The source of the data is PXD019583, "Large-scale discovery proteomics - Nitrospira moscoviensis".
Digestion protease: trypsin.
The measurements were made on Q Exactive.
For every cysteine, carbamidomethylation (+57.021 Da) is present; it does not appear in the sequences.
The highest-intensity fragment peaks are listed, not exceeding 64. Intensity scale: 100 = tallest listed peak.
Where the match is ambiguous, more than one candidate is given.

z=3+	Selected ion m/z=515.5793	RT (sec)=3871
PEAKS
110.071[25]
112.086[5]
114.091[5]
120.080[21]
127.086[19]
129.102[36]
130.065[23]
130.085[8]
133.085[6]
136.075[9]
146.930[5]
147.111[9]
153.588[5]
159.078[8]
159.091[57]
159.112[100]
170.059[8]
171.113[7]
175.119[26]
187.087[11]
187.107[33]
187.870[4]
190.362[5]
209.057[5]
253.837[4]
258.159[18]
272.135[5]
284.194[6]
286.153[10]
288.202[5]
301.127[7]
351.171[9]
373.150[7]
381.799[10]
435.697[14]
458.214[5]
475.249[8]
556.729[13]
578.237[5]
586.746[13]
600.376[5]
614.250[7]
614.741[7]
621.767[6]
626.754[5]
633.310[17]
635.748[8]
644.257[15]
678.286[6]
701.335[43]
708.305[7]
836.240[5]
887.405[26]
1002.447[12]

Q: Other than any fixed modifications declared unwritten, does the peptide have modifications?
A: Modifications to report: none.

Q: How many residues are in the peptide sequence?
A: It contains 12 residues.

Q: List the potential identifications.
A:
* SVVWADWPEHYR (0.99)

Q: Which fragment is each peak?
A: 175.12 y(1), 701.34 y(5), 351.17 y(5)++, 887.41 y(6), 1002.45 y(7), 187.11 b(2), 458.21 y(3)-NH3, 435.70 y(6)-NH3++, 621.77 y(9)-NH3++, 159.11 a(2), 258.16 internal-VW-CO, 286.15 internal-VW, 301.13 internal-HY, 373.15 internal-WAD, 110.07 immonium H, 112.09 immonium R-NH3, 136.08 immonium Y, 159.09 immonium W

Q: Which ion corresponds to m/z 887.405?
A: Ion y(6) is the peak at m/z 887.405: the last 6 residues (WPEHYR), charge 1+.